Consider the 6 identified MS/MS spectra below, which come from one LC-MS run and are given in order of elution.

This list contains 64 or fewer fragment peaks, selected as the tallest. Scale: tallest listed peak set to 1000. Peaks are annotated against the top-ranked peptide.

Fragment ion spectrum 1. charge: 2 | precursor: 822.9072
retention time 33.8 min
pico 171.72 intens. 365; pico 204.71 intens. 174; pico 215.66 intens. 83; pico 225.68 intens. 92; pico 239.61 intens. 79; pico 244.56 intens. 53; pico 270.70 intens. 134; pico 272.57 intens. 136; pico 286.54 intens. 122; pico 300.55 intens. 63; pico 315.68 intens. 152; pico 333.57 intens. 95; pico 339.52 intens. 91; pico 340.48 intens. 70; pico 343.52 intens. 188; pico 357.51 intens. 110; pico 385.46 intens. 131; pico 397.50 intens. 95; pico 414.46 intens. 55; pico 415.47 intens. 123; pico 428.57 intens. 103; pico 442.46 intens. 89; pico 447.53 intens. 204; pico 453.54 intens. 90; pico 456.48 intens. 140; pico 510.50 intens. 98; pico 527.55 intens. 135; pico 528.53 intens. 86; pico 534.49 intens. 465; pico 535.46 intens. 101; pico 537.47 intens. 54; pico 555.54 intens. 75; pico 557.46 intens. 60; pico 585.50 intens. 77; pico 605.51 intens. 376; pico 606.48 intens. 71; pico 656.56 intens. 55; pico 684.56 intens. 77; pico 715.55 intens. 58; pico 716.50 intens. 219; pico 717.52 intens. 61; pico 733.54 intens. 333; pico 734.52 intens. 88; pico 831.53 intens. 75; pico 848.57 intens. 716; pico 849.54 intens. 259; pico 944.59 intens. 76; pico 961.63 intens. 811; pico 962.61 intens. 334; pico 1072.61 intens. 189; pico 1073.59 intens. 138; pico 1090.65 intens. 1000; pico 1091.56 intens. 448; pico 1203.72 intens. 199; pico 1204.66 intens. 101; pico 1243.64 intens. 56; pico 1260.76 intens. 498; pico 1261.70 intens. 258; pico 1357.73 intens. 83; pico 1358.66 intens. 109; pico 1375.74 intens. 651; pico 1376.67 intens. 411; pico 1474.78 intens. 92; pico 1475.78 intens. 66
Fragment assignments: 447.53 -> y4, 534.49 -> y5 +S, 605.51 -> y6 +A, 733.54 -> y7 +Q, 848.57 -> y8 +D, 961.63 -> y9 +L, 1090.65 -> y10 +E, 1203.72 -> y11 +L, 1260.76 -> y12 +G, 1375.74 -> y13 +D, 1474.78 -> y14 +V, 385.46 -> b4, 442.46 -> b5 +G, 555.54 -> b6 +L, 684.56 -> b7 +E, 715.55 -> y7-H2O, 716.50 -> y7-NH3, 831.53 -> y8-NH3, 944.59 -> y9-NH3, 1072.61 -> y10-H2O, 1243.64 -> y12-NH3, 1357.73 -> y13-H2O, 537.47 -> b6-H2O, 414.46 -> a5, 527.55 -> a6, 656.56 -> a7, 535.46 -> y5 isotope, 606.48 -> y6 isotope, 717.52 -> y7-NH3 isotope, 734.52 -> y7 isotope, 849.54 -> y8 isotope, 962.61 -> y9 isotope, 1091.56 -> y10 isotope, 1204.66 -> y11 isotope, 1261.70 -> y12 isotope, 1376.67 -> y13 isotope, 1475.78 -> y14 isotope
Best hit: GLVDGLELDQASNEGK
Probability: 99%
Alternative assignments: none

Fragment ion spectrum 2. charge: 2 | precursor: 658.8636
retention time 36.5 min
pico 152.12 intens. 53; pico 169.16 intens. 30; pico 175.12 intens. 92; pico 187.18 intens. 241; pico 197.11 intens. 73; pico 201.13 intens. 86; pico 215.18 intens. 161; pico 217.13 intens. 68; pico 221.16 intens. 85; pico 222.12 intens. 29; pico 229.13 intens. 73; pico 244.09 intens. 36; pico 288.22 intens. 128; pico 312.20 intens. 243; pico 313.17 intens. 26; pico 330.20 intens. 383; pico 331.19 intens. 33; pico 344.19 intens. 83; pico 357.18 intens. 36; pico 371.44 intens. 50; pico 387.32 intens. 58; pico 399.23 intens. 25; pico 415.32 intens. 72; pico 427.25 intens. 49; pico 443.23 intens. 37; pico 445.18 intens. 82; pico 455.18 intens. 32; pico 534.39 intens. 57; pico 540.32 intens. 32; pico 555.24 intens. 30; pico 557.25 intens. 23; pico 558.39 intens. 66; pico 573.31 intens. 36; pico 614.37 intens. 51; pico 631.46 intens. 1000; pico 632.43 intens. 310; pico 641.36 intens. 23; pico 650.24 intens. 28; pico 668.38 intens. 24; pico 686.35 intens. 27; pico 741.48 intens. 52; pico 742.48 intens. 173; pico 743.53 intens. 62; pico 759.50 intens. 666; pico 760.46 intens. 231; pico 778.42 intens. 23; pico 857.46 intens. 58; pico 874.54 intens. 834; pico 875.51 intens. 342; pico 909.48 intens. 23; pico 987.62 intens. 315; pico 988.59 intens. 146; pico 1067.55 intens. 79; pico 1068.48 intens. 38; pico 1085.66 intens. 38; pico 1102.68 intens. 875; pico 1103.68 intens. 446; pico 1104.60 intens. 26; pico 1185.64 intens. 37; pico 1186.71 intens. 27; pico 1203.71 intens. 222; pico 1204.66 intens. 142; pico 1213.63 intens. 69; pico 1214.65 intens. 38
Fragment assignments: 175.12 -> y1 +R, 288.22 -> y2 +L, 387.32 -> y3 +V, 534.39 -> y4 +F, 631.46 -> y5 +P, 759.50 -> y6 +Q, 874.54 -> y7 +D, 987.62 -> y8 +L, 1102.68 -> y9 +D, 1203.71 -> y10 +T, 215.18 -> b2 +LT, 330.20 -> b3 +D, 443.23 -> b4 +L, 558.39 -> b5 +D, 686.35 -> b6 +Q, 614.37 -> y5-NH3, 741.48 -> y6-H2O, 742.48 -> y6-NH3, 857.46 -> y7-NH3, 1085.66 -> y9-NH3, 1185.64 -> y10-H2O, 197.11 -> b2-H2O, 312.20 -> b3-H2O, 540.32 -> b5-H2O, 668.38 -> b6-H2O, 187.18 -> a2, 415.32 -> a4, 632.43 -> y5 isotope, 743.53 -> y6-NH3 isotope, 760.46 -> y6 isotope, 875.51 -> y7 isotope, 988.59 -> y8 isotope, 1103.68 -> y9 isotope, 1204.66 -> y10 isotope
Best hit: LTDLDQPFVLR
Probability: 99%
Alternative assignments: none

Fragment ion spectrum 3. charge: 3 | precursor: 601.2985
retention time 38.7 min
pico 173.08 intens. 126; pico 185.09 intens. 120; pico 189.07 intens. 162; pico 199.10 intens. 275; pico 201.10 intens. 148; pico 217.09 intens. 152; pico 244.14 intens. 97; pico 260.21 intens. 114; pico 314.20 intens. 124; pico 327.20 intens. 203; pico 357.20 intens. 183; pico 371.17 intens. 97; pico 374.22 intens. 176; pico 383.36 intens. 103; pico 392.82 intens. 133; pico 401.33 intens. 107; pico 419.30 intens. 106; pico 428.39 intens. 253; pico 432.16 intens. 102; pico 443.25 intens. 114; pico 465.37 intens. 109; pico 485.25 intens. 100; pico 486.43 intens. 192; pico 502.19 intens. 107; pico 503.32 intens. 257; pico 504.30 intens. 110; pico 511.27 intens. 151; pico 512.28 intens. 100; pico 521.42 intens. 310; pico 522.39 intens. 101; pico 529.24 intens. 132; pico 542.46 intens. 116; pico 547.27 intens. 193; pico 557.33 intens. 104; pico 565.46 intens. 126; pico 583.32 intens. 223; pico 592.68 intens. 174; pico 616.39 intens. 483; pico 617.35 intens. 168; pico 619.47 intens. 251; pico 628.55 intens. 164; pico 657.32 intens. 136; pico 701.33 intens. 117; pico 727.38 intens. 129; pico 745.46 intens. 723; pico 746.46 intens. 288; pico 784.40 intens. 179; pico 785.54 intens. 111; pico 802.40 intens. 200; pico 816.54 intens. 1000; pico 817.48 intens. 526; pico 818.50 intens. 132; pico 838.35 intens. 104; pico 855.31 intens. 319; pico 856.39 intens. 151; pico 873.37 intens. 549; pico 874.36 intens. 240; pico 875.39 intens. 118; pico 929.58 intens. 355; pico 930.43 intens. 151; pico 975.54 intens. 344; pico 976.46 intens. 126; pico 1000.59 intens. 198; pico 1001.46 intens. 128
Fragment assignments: 260.21 -> y2 +LK, 374.22 -> y3 +N, 503.32 -> y4 +E, 616.39 -> y5 +L, 745.46 -> y6 +E, 816.54 -> y7 +A, 929.58 -> y8 +L, 465.37 -> y8²⁺, 1000.59 -> y9 +A, 628.55 -> y12²⁺ +PGT, 217.09 -> b2 +DT, 432.16 -> b4 +QS, 547.27 -> b5 +D, 701.33 -> b7 +PG, 802.40 -> b8 +T, 873.37 -> b9 +A, 357.20 -> y3-NH3, 199.10 -> b2-H2O, 327.20 -> b3-H2O, 392.82 -> b8-H2O²⁺, 428.39 -> b9-H2O²⁺, 529.24 -> b5-H2O or b11²⁺, 504.30 -> y4 isotope, 617.35 -> y5 isotope, 746.46 -> y6 isotope, 817.48 -> y7 isotope, 874.36 -> b9 isotope, 930.43 -> y8 isotope, 1001.46 -> y9 isotope
Best hit: DTQSDPGTALAELENLK
Probability: 99%
Alternative assignments: none

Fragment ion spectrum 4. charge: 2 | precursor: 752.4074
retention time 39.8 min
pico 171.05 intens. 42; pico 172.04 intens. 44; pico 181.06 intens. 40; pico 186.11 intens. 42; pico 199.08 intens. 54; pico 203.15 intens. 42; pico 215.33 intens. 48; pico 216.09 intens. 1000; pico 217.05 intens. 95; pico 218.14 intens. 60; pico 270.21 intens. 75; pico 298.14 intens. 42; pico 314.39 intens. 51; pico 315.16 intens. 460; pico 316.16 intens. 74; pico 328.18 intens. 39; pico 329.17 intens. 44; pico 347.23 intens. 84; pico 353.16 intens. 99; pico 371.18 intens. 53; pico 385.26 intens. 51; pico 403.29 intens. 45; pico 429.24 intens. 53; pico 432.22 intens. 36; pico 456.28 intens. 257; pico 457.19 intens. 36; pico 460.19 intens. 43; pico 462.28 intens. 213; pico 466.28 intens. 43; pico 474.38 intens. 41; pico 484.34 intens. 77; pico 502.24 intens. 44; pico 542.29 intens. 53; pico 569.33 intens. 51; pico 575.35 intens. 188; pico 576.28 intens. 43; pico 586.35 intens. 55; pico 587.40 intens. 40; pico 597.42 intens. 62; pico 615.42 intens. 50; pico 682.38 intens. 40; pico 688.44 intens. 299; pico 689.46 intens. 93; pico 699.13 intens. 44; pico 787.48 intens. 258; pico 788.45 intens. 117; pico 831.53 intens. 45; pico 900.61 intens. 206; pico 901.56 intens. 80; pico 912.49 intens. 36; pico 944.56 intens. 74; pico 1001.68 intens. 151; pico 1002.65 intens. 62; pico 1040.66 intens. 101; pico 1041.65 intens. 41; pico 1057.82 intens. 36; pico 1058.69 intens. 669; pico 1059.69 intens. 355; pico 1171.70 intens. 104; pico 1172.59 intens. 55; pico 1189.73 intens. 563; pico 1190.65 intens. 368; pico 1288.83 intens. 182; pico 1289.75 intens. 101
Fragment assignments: 347.23 -> y3 +EAK, 462.28 -> y4 +D, 575.35 -> y5 +L, 688.44 -> y6 +L, 787.48 -> y7 +V, 900.61 -> y8 +L, 1001.68 -> y9 +T, 1058.69 -> y10 +G, 1189.73 -> y11 +M, 1288.83 -> y12 +V, 216.09 -> b2 +TN, 315.16 -> b3 +V, 329.17 -> y3-H2O, 1040.66 -> y10-H2O, 1171.70 -> y11-H2O, 199.08 -> b2-NH3, 298.14 -> b3-NH3, 429.24 -> b4-NH3, 586.35 -> b6-H2O, 912.49 -> b9-NH3, 689.46 -> y6 isotope, 788.45 -> y7 isotope, 901.56 -> y8 isotope, 1002.65 -> y9 isotope, 1059.69 -> y10 isotope, 1190.65 -> y11 isotope, 1289.75 -> y12 isotope
Best hit: TNVMGTLVLLDEAK
Probability: 99%
Alternative assignments: none

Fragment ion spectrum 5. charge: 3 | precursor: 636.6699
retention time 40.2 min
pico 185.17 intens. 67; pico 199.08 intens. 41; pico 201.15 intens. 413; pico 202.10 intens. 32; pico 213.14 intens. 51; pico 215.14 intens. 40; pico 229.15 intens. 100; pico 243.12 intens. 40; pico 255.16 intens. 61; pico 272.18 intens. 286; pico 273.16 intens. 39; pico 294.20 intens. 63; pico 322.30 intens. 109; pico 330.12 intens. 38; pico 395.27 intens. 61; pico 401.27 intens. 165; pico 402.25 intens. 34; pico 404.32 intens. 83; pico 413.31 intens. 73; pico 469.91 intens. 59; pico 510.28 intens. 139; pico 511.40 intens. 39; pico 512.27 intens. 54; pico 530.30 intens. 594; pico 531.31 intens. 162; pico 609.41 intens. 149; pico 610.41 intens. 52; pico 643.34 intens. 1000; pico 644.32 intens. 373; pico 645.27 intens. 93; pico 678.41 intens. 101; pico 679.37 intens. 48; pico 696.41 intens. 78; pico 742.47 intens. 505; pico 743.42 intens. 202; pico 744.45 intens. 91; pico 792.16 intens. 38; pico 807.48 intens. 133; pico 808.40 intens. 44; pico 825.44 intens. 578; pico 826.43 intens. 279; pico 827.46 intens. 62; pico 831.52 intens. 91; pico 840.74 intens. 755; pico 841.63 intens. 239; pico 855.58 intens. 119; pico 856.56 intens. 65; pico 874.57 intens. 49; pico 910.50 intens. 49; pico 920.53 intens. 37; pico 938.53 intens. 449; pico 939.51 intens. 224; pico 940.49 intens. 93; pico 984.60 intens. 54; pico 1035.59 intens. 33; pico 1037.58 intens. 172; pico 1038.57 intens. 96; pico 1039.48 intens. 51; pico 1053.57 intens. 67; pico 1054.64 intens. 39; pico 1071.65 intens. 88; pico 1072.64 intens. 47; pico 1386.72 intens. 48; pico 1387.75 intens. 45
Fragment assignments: 272.18 -> y2 +PR, 401.27 -> y3 +E, 530.30 -> y4 +E, 643.34 -> y5 +I, 322.30 -> y5²⁺, 742.47 -> y6 +V, 855.58 -> y7 +L, 984.60 -> y8 +E, 1071.65 -> y9 +S, 1386.72 -> y12 +TDV, 792.16 -> y14²⁺ +PV, 840.74 -> y15²⁺ +P, 229.15 -> b2 +DI, 1053.57 -> b10, 255.16 -> y2-NH3, 512.27 -> y4-H2O, 831.52 -> y15-H2O²⁺, 1035.59 -> b10-H2O, 201.15 -> a2, 395.27 -> a4, 402.25 -> y3 isotope, 531.31 -> y4 isotope, 644.32 -> y5 isotope, 856.56 -> y7 isotope, 1054.64 -> b10 isotope, 1072.64 -> y9 isotope, 1387.75 -> y12 isotope
Best hit: DIPPVTDVSELVIEEPR
Probability: 98%
Alternative assignments: none

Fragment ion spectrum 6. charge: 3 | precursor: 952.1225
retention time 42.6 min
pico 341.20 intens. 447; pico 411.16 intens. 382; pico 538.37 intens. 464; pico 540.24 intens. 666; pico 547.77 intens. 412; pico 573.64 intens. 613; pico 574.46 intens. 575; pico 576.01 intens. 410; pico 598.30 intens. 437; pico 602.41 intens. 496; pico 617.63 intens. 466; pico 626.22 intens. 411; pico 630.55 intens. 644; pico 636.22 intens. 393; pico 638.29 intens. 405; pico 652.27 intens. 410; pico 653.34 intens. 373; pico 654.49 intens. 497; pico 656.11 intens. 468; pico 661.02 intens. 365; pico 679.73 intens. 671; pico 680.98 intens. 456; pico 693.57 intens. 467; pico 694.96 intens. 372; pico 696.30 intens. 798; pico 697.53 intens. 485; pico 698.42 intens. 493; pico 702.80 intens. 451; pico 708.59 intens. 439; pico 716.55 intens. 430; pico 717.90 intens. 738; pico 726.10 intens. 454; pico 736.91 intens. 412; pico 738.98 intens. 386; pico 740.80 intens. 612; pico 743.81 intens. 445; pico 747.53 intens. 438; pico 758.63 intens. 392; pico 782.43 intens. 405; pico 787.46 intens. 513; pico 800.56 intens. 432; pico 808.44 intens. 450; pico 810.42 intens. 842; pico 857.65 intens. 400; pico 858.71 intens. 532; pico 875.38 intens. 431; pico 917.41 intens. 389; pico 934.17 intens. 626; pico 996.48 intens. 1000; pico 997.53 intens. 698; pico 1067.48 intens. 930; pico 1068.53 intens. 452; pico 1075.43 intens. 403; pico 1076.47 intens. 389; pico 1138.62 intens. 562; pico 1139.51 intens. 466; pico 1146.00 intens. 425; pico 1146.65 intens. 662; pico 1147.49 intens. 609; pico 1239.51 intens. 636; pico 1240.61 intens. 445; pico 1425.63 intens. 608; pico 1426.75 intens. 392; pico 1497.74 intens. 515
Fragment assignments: 411.16 -> y3 +YTK, 540.24 -> y4 +E, 696.30 -> y6 +GV, 810.42 -> y7 +N, 996.48 -> y8 +W, 1067.48 -> y9 +A, 1138.62 -> y10 +A, 1239.51 -> y11 +T, 1425.63 -> y13 +GE, 875.38 -> b9, 1075.43 -> b11 +AE, 679.73 -> b14²⁺ +ALV, 743.81 -> b16²⁺ +AG, 808.44 -> b17²⁺ +E, 997.53 -> y8 isotope, 1068.53 -> y9 isotope, 1139.51 -> y10 isotope, 1240.61 -> y11 isotope, 1426.75 -> y13 isotope
Best hit: ASLADGQTMAEALVAGETAAWNGVEYTK
Probability: 90%
Alternative assignments: none

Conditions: Sample details: organism: enrichment culture (Acetobacterium wieringae and Comamonas sp.); material: cells; medium: H2/bicarbonate minimal medium; treatment: no isoprene; time: 10 days. Proteins were subjected to digestion with trypsin. Data were collected with HCD fragmentation on Orbitrap Fusion Lumos. MS2 resolution: low (0.5 m/z tolerance).